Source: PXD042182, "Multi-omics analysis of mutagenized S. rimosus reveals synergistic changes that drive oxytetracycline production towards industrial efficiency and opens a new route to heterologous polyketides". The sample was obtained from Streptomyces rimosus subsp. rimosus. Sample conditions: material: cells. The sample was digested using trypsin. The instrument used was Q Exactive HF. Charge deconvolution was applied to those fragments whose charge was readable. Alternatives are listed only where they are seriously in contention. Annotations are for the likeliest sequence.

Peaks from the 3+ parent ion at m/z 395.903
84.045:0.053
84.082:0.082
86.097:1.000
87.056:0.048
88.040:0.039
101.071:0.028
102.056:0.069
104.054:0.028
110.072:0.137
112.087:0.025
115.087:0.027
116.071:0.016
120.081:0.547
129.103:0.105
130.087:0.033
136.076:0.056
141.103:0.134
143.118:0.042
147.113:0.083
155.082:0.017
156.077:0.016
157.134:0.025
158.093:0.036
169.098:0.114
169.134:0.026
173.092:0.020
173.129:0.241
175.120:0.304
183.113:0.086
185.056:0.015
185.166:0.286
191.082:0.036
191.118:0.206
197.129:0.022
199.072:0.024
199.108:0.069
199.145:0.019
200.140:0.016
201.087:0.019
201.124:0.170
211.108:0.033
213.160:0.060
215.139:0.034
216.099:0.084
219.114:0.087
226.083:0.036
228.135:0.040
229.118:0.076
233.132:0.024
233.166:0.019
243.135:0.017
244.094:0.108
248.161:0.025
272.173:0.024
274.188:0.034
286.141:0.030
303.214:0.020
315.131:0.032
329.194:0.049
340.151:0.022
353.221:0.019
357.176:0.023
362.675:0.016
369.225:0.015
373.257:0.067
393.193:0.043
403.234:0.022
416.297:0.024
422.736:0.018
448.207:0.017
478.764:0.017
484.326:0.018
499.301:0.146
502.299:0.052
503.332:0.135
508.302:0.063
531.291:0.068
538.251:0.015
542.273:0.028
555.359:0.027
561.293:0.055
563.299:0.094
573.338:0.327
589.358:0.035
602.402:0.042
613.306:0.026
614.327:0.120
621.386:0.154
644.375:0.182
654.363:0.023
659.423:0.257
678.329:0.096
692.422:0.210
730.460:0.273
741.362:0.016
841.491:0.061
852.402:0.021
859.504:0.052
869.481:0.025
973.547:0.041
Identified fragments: 175.12 is y1 +R; 303.21 is y2 +K; 416.30 is y3 +L; 503.33 is y4 +S; 602.40 is y5 +V; 659.42 is y6 +G; 730.46 is y7 +A; 859.50 is y8 +E; 973.55 is y9 +N; 213.16 is b2 +VL; 158.09 is y1-NH3; 200.14 is y3-NH3++; 841.49 is y8-H2O; 478.76 is y9-NH3++; 185.17 is a2; 228.14 is internal AGV; 315.13 is internal NEA; 357.18 is internal LNE; 84.05 is imm(E-H2O); 84.08 is imm(K-NH3); 86.10 is imm(L/I); 87.06 is imm(N); 102.06 is imm(E); 112.09 is imm(R-NH3)
Top hit: VLNEAGVSLKR
P(correct): 99%
Monoisotopic mass: 1184.6877 Da; Matched intensity: 37%; Bond coverage: 9 of 10; From protein: Elongation factor Ts (tsf, A0ABY3YYW5); Position in protein: 260-270; Precursor neutral mass: 1184.687 Da